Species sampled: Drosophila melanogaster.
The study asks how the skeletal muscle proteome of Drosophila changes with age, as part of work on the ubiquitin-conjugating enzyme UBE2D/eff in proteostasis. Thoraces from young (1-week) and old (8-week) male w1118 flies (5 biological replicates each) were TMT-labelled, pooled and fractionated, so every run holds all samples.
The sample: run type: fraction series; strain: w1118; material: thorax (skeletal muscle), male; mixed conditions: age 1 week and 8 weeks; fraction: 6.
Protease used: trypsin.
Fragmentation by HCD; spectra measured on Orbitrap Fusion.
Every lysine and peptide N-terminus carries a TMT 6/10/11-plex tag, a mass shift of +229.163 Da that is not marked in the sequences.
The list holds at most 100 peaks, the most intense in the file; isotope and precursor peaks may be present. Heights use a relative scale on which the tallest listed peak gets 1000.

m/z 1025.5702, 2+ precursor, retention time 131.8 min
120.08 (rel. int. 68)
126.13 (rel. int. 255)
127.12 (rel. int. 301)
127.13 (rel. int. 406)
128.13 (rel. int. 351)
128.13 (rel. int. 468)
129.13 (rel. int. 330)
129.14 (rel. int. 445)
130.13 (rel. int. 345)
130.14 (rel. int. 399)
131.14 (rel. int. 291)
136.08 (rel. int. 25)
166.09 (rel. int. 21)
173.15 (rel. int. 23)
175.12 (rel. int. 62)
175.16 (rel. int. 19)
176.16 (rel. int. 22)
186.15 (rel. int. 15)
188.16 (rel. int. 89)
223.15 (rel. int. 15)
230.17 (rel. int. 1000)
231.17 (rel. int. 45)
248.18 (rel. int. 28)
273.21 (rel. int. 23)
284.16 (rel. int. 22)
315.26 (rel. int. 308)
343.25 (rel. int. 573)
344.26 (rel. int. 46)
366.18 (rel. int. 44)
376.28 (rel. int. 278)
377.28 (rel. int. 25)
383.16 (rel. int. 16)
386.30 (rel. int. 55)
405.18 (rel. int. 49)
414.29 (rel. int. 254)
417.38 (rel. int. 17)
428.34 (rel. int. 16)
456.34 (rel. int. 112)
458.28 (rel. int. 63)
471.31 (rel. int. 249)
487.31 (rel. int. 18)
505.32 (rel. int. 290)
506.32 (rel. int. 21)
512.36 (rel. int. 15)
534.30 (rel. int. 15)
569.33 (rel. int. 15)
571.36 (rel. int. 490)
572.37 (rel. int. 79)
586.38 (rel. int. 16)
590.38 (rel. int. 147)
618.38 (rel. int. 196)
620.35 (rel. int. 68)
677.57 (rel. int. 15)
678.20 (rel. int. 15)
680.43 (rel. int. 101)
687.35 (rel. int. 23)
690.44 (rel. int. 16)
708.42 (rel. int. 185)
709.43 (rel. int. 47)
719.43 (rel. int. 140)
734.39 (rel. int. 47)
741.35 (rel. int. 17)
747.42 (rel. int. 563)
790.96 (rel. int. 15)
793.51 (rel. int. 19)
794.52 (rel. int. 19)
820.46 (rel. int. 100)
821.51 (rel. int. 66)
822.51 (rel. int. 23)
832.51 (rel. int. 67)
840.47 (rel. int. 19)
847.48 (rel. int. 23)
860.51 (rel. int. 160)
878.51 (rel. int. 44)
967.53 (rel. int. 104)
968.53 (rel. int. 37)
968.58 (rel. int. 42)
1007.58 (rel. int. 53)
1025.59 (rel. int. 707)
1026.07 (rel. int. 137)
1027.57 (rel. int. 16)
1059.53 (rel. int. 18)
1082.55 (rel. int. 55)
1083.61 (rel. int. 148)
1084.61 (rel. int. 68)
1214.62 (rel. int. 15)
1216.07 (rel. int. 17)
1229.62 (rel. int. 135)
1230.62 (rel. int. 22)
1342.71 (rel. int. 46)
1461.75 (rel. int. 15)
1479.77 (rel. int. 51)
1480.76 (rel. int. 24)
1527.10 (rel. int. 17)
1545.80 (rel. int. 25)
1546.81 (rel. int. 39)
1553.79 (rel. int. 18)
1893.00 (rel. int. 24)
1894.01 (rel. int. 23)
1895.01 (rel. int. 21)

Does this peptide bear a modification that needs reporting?
No, none.

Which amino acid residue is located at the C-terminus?
That is lysine (K).

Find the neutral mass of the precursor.
Computed: 2049.126 Da. Method: (m/z − 1.00728) × 2.

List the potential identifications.
LLDHLFDFSIDEK
Certainty: secure, 99%

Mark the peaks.
imm. F = 120.08, tag reporter = 126.13, tag reporter = 127.12, tag reporter = 127.13, tag reporter = 128.13, tag reporter = 128.13, tag reporter = 129.13, tag reporter = 129.14, tag reporter = 130.13, tag reporter = 130.14, tag reporter = 131.14, whole tag = 230.17, whole tag isotope = 231.17, a1+ = 315.26, b1+ = 343.25, b1+ isotope = 344.26, LDH internal = 366.18, y1+ = 376.28, y1+ isotope = 377.28, a2+ = 428.34, b2+ = 456.34, y2-H2O+ = 487.31, y2+ = 505.32, y2+ isotope = 506.32, b3+ = 571.36, b3+ isotope = 572.37, y3+ = 620.35, a4+ = 680.43, b4+ = 708.42, b4+ isotope = 709.43, a5+ = 793.51, a5+ isotope = 794.52, y5+ = 820.46, b5+ = 821.51, b5+ isotope = 822.51, y6+ = 967.53, y6+ isotope = 968.53, b6+ = 968.58, y7+ = 1082.55, b7+ = 1083.61, b7+ isotope = 1084.61, y8+ = 1229.62, y8+ isotope = 1230.62, y9+ = 1342.71, y10-H2O+ = 1461.75, y10+ = 1479.77, y10+ isotope = 1480.76, b11+ = 1545.80, b11+ isotope = 1546.81

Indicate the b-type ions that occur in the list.
b1, b2, b3, b4, b5, b6, b7 and b11.

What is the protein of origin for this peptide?
Insulin-degrading enzyme (Ide, P22817), residues 618 to 630.

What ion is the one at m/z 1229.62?
Ion: y8+. m/z: 1229.62. Corresponds to the last 8 residues (FDFSIDEK), charge 1+.